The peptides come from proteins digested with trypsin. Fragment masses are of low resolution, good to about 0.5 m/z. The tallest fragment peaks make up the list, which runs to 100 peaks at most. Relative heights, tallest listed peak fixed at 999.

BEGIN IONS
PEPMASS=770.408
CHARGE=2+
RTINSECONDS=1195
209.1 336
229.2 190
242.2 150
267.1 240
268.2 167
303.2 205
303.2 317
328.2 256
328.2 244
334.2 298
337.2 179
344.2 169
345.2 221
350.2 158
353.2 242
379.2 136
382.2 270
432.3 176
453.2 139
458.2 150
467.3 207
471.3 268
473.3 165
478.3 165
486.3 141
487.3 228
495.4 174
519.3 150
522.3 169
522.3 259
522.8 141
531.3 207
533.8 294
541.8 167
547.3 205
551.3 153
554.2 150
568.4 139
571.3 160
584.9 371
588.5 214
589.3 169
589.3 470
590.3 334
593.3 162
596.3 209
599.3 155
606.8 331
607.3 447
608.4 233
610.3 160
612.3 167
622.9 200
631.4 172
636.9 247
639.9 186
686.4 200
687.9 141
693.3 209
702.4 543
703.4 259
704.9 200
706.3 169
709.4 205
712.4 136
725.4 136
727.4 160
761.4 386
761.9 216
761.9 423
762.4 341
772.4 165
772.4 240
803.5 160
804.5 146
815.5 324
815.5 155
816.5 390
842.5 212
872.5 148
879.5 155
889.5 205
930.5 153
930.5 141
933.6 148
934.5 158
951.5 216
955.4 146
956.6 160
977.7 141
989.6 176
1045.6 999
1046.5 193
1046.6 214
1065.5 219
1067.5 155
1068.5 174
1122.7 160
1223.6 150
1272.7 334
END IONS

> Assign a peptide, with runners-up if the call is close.
PAVNLDDILGTQQR
P(correct): 0.99
Other possibilities: none close

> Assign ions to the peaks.
b3 (268.2), y2 (303.2), b4 (382.2), a5 (467.3), b5-NH3 (478.3), b5 (495.4), y5 (589.3), b6-NH3 (593.3), b6 (610.3), y11++ (636.9), y12++ (686.4), y6 (702.4), y6 isotope (703.4), b7 (725.4), precursor-H2O++ (761.4), y7 (815.5), y8 (930.5), b9-H2O (933.6), b9-NH3 (934.5), b9 (951.5), y9 (1045.6), y9 isotope (1046.5), y11 (1272.7)

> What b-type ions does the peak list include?
b3, b4, b5, b6, b7 and b9.

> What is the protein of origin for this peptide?
FAS1 domain-containing protein YDR262W (YDR262W, Q12331), residues 76 to 89.

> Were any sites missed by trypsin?
The peptide contains none.

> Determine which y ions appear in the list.
y2, y5, y6, y7, y8, y9, y11 and y12.